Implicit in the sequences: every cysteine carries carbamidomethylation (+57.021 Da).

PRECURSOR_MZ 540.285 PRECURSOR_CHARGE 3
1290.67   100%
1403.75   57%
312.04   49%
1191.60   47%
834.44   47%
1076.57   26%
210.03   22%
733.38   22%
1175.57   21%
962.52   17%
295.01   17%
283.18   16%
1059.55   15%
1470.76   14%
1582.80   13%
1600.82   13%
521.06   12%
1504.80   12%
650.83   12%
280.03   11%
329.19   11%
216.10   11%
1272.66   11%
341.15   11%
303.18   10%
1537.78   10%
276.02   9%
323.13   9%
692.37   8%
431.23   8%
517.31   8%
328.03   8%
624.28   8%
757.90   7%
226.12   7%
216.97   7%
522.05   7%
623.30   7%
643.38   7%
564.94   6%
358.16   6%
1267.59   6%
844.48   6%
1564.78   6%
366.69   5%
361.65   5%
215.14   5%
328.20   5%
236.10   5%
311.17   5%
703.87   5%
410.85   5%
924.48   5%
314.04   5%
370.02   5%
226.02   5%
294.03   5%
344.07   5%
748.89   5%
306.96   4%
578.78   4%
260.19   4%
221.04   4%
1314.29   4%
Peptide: NTLVDNKTSETLQR [confident, 99%]
Modifications: none; Elemental formula: C66H115N21O26; Share of listed intensity explained: 50%; Protein: Protein PET20, mitochondrial (PET20, Q99373)
Interpreted peaks:
1290.67   100% y11
1403.75   57% y12
312.04   49% ?
1191.60   47% y10
834.44   47% y7
1076.57   26% y9
210.03   22% ?
733.38   22% y6
1175.57   21% ?
962.52   17% y8
295.01   17% ?
283.18   16% ?
1059.55   15% y9-NH3
1470.76   14% ?
1582.80   13% ?
1600.82   13% ?
521.06   12% ?
1504.80   12% y13
650.83   12% ?
280.03   11% ?
329.19   11% b3
216.10   11% b2
1272.66   11% y11-H2O
341.15   11% ?
303.18   10% y2
1537.78   10% ?
276.02   9% ?
323.13   9% ?
692.37   8% ?
431.23   8% internal NKTS
517.31   8% y4
328.03   8% ?
624.28   8% ?
757.90   7% ?
226.12   7% ?
216.97   7% ?
522.05   7% ?
623.30   7% ?
643.38   7% ?
564.94   6% ?
358.16   6% ?
1267.59   6% ?
844.48   6% ?
1564.78   6% ?
366.69   5% ?
361.65   5% ?
215.14   5% internal TL
328.20   5% ?
236.10   5% ?
311.17   5% b3-H2O
703.87   5% ?
410.85   5% ?
924.48   5% ?
314.04   5% ?
370.02   5% ?
226.02   5% ?
294.03   5% ?
344.07   5% ?
748.89   5% ?
306.96   4% ?
578.78   4% ?
260.19   4% ?
221.04   4% ?
1314.29   4% ?

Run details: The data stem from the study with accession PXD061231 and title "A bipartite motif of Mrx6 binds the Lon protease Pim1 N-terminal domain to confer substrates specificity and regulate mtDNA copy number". Organism: Saccharomyces cerevisiae. Sample details: material: mitochondria. The proteins had been digested by trypsin. Spectra were acquired on impact II. Multiply charged fragments may be listed at their singly charged m/z, since the data were charge-deconvoluted.